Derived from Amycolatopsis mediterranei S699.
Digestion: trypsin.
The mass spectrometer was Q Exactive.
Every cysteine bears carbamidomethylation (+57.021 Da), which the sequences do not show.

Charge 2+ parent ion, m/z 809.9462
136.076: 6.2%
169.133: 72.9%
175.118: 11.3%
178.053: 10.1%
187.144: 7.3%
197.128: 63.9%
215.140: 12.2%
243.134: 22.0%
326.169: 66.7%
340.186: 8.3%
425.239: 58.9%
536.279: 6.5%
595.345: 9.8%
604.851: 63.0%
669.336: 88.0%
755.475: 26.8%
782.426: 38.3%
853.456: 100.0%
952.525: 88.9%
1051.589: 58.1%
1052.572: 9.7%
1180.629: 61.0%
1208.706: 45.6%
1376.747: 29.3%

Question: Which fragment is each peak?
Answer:
mz,ion
175.118,y1
669.336,y5
782.426,y6
853.456,y7
952.525,y8
1051.589,y9
1180.629,y10
1376.747,y12
243.134,b2
340.186,b3
215.140,a2
169.133,int. PV-CO
197.128,int. PV
326.169,int. EPV
425.239,int. PVEV
595.345,int. PVEVVA
136.076,imm. Y

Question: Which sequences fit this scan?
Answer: IEPVEVVALPFYSR
Conf.: very strong
Other possibilities: -

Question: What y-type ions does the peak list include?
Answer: y1, y5, y6, y7, y8, y9, y10 and y12.

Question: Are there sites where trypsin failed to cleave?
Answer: No, none.